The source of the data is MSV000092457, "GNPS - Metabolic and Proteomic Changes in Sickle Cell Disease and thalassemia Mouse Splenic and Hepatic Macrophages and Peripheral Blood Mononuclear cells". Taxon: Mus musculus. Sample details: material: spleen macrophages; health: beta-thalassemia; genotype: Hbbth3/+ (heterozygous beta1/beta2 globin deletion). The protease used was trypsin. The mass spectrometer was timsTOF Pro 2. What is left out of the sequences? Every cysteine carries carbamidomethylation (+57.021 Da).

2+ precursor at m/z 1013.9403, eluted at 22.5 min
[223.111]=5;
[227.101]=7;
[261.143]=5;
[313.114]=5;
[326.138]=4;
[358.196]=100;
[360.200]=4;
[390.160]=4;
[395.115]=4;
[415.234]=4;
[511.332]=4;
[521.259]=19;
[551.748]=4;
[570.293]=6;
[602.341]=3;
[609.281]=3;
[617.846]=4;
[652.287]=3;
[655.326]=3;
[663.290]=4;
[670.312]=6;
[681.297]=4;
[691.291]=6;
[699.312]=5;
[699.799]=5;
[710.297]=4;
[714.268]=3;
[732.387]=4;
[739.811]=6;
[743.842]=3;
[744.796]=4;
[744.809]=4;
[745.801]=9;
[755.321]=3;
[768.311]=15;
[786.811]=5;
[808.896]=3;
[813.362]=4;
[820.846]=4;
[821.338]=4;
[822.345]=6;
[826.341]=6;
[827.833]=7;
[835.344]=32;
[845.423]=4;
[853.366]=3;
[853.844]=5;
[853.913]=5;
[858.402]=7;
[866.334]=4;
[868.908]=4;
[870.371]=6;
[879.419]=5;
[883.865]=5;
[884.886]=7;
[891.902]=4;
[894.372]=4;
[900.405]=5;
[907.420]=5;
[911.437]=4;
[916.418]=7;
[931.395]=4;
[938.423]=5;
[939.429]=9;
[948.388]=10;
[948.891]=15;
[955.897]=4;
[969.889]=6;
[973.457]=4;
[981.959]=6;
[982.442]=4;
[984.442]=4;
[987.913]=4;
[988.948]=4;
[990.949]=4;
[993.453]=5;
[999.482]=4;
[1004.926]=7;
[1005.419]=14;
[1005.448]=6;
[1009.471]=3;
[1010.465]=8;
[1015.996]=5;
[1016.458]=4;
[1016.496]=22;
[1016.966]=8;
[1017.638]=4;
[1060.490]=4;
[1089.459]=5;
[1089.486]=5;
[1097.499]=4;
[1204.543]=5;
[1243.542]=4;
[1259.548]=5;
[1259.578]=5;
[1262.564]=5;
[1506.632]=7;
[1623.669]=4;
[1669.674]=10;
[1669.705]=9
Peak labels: 261.14 y2; 358.20 y3; 521.26 y4; 931.40 y7; 1089.46 y9; 768.31 b6; 938.42 b8; 1009.47 b9; 1259.55 b11; 710.30 b12^2; 1506.63 b13; 1669.67 b14; 835.34 b14^2; 883.87 b15^2; 948.39 b16^2; 744.81 b13-H2O^2; 826.34 b14-H2O^2; 1004.93 prec-H2O^2; 1005.42 prec-NH3^2; 948.89 b16^2 iso1
Suggested sequence: NNKNHCGIASYCSYPEI 0.99
Formula: C85H127N25O29S2
Monoisotopic mass: 2025.8673 Da
Precursor mass error: -0.6 ppm
Matched intensity: 41%
Source protein: Cathepsin S (Ctss, O70370)